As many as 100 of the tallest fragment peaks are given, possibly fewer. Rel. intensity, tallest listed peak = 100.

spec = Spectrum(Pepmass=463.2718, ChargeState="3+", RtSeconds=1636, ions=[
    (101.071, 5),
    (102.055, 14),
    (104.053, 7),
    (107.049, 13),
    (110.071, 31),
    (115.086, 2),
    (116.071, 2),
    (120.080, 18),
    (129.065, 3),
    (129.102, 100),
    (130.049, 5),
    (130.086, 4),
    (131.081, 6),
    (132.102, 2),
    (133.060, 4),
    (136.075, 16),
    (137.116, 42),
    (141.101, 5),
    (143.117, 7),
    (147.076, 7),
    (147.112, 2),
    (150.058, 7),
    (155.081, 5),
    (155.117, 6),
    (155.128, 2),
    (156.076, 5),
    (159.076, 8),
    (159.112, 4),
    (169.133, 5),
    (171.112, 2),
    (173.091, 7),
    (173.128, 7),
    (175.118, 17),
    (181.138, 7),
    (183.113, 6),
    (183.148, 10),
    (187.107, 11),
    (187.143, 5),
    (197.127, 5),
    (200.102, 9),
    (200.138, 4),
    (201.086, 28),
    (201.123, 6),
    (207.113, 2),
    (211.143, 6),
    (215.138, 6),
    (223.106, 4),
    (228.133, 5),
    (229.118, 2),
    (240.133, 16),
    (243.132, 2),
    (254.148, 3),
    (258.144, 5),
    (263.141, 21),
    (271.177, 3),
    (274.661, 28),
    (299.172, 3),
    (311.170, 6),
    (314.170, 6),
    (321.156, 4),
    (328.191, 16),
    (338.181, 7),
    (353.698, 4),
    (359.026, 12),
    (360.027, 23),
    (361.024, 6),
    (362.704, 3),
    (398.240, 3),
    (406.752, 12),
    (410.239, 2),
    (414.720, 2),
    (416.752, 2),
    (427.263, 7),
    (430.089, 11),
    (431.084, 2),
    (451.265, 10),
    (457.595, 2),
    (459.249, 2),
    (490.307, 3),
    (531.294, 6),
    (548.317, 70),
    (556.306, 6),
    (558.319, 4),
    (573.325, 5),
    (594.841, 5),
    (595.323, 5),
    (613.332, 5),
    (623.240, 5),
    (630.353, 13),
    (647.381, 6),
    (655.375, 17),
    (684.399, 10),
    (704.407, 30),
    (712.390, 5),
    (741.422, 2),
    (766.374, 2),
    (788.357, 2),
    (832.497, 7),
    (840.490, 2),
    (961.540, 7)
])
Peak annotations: 102.055 immonium E | 120.080 b3-18^2+ | 136.075 immonium Y | 175.118 y1 | 183.113 b2-17 | 200.102 int. AGA | 200.138 b2 | 228.133 int. GAV | 240.133 b3-17 | 254.148 int. GVP | 274.661 y4^2+ | 299.172 int. AGAV | 311.170 b4-17 | 321.156 y2-17 | 338.181 y2 | 362.704 b8-17^2+ | 410.239 b5-17 | 416.752 y7^2+ | 427.263 b5 | 451.265 y3 | 457.595 p-17^3+ | 531.294 y4-17 | 548.317 y4 | 556.306 b6 | 594.841 y11^2+ | 630.353 y12^2+ | 647.381 y5 | 684.399 b7 | 704.407 y6 | 741.422 b8 | 832.497 y7 | 840.490 b9 | 961.540 y8
Best hit: KAGAVEKGVPLYR, almost certain, 99%
Mods: none
Calculated monoisotopic mass: 1386.7983 Da
Mass error: -3.4 ppm
Share of listed intensity explained: 37%
Backbone bonds with an ion: 10 of 12
Protein's organism: Homo sapiens
Precursor neutral mass: 1386.794 Da

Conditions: The analysed material came from Homo sapiens. Fragmentation by HCD.